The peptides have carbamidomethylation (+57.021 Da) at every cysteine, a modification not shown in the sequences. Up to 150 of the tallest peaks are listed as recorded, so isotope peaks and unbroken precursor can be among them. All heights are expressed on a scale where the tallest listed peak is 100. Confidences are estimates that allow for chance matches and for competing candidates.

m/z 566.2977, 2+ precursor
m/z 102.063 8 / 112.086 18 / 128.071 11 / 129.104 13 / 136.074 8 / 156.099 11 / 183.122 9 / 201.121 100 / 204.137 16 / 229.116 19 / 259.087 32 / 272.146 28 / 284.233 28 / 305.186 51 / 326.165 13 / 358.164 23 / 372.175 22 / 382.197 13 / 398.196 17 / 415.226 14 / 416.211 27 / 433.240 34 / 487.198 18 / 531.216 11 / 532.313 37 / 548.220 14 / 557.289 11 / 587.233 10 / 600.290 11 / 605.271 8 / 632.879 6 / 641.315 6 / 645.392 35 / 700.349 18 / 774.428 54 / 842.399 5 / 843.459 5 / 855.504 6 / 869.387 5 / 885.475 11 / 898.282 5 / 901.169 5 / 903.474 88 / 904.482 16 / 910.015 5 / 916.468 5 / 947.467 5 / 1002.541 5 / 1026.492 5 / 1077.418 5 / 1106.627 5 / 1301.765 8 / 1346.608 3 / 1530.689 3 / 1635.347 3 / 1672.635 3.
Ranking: {"DIEEIVQTGK": "99%"}
Mods: none
Error: -0.9 ppm
Explained intensity: 63%
Cleavages seen: 7 of 9
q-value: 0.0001
Precursor neutral mass: 1130.581 Da
Order not shown by the fragments: D1-I2, G9-K10
What each peak is: 204.137 (y2 +GK), 305.186 (y3 +T), 433.240 (y4 +Q), 532.313 (y5 +V), 645.392 (y6 +I), 774.428 (y7 +E), 903.474 (y8 +E), 229.116 (b2 +DI), 358.164 (b3 +E), 487.198 (b4 +E), 600.290 (b5 +I), 129.104 (y1-H2O), 415.226 (y4-H2O), 416.211 (y4-NH3), 885.475 (y8-H2O), 201.121 (a2), 557.289 (precursor-H2O++), 372.175 (int. IEE), 904.482 (y8 iso1)

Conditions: The sample: organism: Physcomitrella patens. Digestion protease: trypsin. Instrument of acquisition: TripleTOF 5600.